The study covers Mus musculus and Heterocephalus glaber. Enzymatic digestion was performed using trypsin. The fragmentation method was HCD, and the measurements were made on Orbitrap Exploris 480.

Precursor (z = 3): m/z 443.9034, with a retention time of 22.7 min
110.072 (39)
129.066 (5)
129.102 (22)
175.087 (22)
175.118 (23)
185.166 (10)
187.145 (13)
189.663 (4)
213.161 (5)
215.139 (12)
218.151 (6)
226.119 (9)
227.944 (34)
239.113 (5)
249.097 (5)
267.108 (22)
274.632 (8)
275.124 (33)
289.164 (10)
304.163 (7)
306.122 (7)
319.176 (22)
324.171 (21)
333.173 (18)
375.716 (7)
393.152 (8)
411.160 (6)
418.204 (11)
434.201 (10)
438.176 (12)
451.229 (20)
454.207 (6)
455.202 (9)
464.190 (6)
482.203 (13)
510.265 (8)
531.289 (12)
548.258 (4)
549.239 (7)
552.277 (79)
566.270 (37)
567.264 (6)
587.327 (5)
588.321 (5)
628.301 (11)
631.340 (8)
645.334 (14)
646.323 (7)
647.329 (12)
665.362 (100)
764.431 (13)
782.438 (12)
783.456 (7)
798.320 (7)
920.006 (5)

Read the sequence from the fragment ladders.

With m/z 443.9034 and charge 3+, the precursor has a neutral mass of 1328.688 Da.

In the y series, reading runs from the C-terminus and begins at water plus a proton (19.018):
y1 175.118: +156.100 = R
y2 304.163: +129.045 = E
y3 451.229: +147.066 = F
y4 552.277: +101.048 = T
y5 665.362: +113.085 = L/I
y6 764.431: +99.069 = V
Delta mass, final y ion to intact peptide (MH+): 565.26 = a gap (residues unknown)

Series: b; read from: N-terminus; start: a proton (1.007):
b2 267.108: +266.101 = possibly E + H (order not shown)
b4 438.176: +171.068 = possibly G + N (order not shown)
b5 566.270: +128.094 = K

Sequence with mass gaps: <gap 266.101><gap 171.068>KVLTFER. Any L could be I.

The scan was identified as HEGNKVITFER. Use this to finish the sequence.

266.101: HE, 266.102 by calculation
171.068: GN, 171.064 by calculation
Whole peptide: calculated 1328.684 Da, measured 1328.688.

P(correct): 99%
Peak annotations:
175.118: y_1
304.163: y_2
451.229: y_3
226.119: y_3++
552.277: y_4
665.362: y_5
764.431: y_6
267.108: b_2
438.176: b_4
566.270: b_5
333.173: b_6++
434.201: y_3-NH3
249.097: b_2-H2O
306.122: b_3-H2O
548.258: b_5-H2O
549.239: b_5-NH3
274.632: b_5-H2O++
275.124: b_5-NH3++
647.329: b_6-H2O
324.171: b_6-H2O++
239.113: a_2
185.166: internal VI-CO
187.145: internal IT-CO
213.161: internal VI
215.139: internal IT
110.072: H immonium